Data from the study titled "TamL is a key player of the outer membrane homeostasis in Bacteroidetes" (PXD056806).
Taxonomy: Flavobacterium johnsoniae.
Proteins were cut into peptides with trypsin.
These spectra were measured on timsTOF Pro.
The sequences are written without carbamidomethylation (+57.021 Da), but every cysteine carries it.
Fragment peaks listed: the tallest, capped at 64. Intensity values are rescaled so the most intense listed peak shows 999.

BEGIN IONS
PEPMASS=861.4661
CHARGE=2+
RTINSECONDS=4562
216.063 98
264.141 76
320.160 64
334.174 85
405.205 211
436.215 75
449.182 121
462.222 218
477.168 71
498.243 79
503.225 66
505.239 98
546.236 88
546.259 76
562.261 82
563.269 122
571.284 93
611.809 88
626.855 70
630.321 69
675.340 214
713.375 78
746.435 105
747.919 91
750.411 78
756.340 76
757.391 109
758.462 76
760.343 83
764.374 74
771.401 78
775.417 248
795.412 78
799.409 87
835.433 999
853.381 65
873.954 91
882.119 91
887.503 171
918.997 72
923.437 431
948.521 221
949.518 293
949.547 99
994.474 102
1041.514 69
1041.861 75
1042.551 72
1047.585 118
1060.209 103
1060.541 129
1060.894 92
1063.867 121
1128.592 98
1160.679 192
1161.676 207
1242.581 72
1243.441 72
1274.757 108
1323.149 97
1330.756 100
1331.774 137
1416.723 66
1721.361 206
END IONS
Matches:
#1 NNYGILVIPGYLGSNK | strong, 90%
PTMs: none | Calculated monoisotopic mass: 1720.9148 Da | Error: +1.6 ppm | Intensity explained: 34% | Cleavages seen: 7 of 15 | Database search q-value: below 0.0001 | Organism: Flavobacterium johnsoniae | Measured neutral mass: 1720.918 Da | Residues whose order the peaks leave open: N1-Y3, P9-L12, G13-K16
Peaks accounted for:
405.205: y4
449.182: b4
562.261: b5
675.340: b6
757.391: b7-NH3
835.433: y8
887.503: b8
948.521: y9
1047.585: y10
1160.679: y11
1161.676: y11+i
1330.756: y13